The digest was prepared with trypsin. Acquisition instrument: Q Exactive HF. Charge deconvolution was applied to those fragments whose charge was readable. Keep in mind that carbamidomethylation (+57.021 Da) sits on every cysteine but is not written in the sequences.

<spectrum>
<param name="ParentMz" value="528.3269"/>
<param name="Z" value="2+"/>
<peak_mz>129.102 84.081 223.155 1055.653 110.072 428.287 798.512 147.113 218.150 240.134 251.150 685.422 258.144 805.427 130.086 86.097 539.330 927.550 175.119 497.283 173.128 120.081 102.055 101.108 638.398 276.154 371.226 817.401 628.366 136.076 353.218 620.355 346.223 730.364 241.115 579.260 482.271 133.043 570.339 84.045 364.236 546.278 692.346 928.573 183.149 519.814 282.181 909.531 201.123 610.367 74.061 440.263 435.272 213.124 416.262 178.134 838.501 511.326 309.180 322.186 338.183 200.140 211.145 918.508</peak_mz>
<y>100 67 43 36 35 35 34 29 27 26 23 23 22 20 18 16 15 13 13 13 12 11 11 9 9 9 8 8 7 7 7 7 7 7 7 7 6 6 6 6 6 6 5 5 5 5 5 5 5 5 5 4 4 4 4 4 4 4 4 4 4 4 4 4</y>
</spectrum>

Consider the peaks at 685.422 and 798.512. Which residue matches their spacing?
With a residue mass of 113.084, leucine or isoleucine (L/I) matches the gap of 113.090.

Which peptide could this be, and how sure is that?
KELGVTPIAK
P(correct): 99%

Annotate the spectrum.
- imm(T), 74.061
- imm(E-H2O), 84.045
- imm(K-NH3), 84.081
- imm(L/I), 86.097
- a1+, 101.108
- imm(E), 102.055
- y1-H2O+, 129.102
- y1-NH3+, 130.086
- y1+, 147.113
- y2-H2O+, 200.140
- y2-NH3+, 201.123
- y2+, 218.150
- b2-H2O+, 240.134
- b2-NH3+, 241.115
- b2+, 258.144
- internal-PIA, 282.181
- b3-H2O+, 353.218
- b3+, 371.226
- y4+, 428.287
- y5-H2O+, 511.326
- p-NH3++, 519.814
- b6+, 628.366
- y7+, 685.422
- y8+, 798.512
- b8+, 838.501
- b9+, 909.531
- y9+, 927.550

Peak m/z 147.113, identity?
At m/z 147.113 the ion is y1+, which denotes the last residue (K), charge 1+.

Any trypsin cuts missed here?
Count: 1. Location: after K1.

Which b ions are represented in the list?
b2, b3, b6, b8 and b9.